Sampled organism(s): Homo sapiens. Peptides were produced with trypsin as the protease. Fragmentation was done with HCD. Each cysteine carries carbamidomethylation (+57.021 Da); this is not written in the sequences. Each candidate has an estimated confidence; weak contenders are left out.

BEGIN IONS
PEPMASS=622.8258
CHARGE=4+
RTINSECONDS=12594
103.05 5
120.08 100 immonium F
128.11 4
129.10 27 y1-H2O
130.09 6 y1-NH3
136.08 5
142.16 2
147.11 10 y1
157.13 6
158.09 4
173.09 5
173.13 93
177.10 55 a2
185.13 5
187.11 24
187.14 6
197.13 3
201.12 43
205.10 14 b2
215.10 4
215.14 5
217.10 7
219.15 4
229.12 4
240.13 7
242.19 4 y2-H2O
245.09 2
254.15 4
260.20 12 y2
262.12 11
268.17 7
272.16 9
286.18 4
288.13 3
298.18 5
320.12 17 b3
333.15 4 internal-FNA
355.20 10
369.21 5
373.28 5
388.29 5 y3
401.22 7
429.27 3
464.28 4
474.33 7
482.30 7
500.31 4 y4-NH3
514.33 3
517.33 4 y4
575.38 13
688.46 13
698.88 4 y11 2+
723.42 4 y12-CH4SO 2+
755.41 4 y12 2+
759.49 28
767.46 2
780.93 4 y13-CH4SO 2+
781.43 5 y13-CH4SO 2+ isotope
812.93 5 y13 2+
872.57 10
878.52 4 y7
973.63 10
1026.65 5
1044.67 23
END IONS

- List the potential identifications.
  GFDVFNALDLM[Oxidation]ENKTFLEKLK 0.99

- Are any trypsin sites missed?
  2 left uncut: after K14 and K19.

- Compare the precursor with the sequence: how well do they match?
  The calculated m/z equals 622.8253; accordingly, the error equals +0.9 ppm.